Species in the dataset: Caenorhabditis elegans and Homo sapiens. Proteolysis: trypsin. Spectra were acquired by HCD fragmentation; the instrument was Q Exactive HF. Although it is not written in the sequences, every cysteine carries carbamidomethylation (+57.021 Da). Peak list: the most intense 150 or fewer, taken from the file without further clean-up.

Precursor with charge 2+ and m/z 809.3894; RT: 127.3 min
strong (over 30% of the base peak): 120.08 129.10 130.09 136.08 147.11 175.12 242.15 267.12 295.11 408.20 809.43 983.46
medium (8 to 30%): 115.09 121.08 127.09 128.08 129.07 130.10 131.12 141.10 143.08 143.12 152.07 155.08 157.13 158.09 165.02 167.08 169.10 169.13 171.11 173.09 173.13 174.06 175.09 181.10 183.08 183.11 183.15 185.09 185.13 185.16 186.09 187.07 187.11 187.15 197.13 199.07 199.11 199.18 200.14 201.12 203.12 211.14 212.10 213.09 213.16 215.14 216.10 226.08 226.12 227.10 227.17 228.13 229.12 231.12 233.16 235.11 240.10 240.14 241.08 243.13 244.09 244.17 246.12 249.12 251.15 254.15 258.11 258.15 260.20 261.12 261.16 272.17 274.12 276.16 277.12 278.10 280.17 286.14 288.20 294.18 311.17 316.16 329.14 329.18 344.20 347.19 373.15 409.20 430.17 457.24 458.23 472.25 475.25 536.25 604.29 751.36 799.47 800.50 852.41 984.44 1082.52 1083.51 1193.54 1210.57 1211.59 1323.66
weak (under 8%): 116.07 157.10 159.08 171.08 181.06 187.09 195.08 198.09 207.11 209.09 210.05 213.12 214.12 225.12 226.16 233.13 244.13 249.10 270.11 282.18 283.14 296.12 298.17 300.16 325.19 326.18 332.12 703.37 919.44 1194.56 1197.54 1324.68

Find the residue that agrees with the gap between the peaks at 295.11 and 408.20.
It works out to 113.09, which fits leucine or isoleucine (L/I) (residue mass 113.08).

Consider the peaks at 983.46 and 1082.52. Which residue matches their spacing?
The gap comes to 99.06. The residue that fits is valine (V), residue mass 99.07.

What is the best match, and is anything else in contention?
M(ox)FIQVMTFEQAEK (0.99)

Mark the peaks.
  120.08 immonium F
  121.08 immonium F 13C
  129.10 y1-H2O
  130.09 y1-NH3
  147.11 y1
  258.15 y2-H2O
  267.12 a2
  276.16 y2
  295.11 b2
  329.14 internal EQA
  329.18 y3-H2O
  344.20 b3-CH4SO
  347.19 y3
  408.20 b3
  409.20 b3 13C
  457.24 y4-H2O
  458.23 y4-NH3
  472.25 b4-CH4SO
  475.25 y4
  536.25 b4
  604.29 y5
  751.36 y6
  852.41 y7
  983.46 y8
  1082.52 y9
  1210.57 y10
  1211.59 y10 13C
  1323.66 y11

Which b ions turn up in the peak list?
b2, b3 and b4.

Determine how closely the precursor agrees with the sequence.
The computed m/z is 809.3862; the error is therefore +4.0 ppm.